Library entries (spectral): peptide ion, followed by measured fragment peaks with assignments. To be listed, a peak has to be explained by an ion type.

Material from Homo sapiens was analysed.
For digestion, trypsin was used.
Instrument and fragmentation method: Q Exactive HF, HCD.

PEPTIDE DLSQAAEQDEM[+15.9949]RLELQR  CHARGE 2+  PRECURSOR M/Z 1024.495
175.119|18% y1
201.123|7% a2
229.118|10% b2
286.151|6% y2-NH3
303.177|4% y2
416.261|13% y3
515.248|4% b5
545.303|6% y4
545.788|4% y8^2+
586.286|4% b6
658.390|5% y5
934.974|10% y16-CH4SO^2+
966.975|6% y16^2+
992.489|100% parent-CH4SO^2+
1015.486|9% parent-H2O^2+
1090.572|4% y8
1445.672|6% y11-NH3
P(correct): 99%

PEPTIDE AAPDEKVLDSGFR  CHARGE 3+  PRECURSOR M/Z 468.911
120.081|11% imm(F)
143.082|36% b2
175.119|28% y1
185.092|14% internal-PD-CO
213.087|34% internal-PD
217.082|15% internal-DE-CO
222.124|6% b3-H2O
240.134|28% b3
245.077|7% internal-DE
258.145|6% internal-EK
337.150|10% b4-H2O
342.129|23% internal-PDE
379.209|21% y3
466.241|100% y4
472.239|13% internal-DEKV
569.293|12% internal-PDEKV
581.268|78% y5
694.352|74% y6
793.421|62% y7
921.512|10% y8
1165.582|8% y10
P(correct): 99%

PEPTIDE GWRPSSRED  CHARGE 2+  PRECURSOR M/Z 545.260
134.045|11% y1
159.092|8% imm(W)
216.113|50% a2
244.108|45% b2
245.077|18% y2-H2O
372.215|8% a3
383.183|7% b3-NH3
400.209|35% b3
402.162|5% y3-NH3
428.225|6% internal-RPSS
506.222|5% y4
557.268|6% internal-PSSRE
584.293|6% b5
593.253|9% y5
643.333|5% a6
653.316|4% b6-H2O
671.328|6% b6
672.290|10% y6-H2O
673.281|5% y6-NH3
690.305|100% y6
810.400|12% b7-NH3
829.378|16% y7-NH3
P(correct): 99%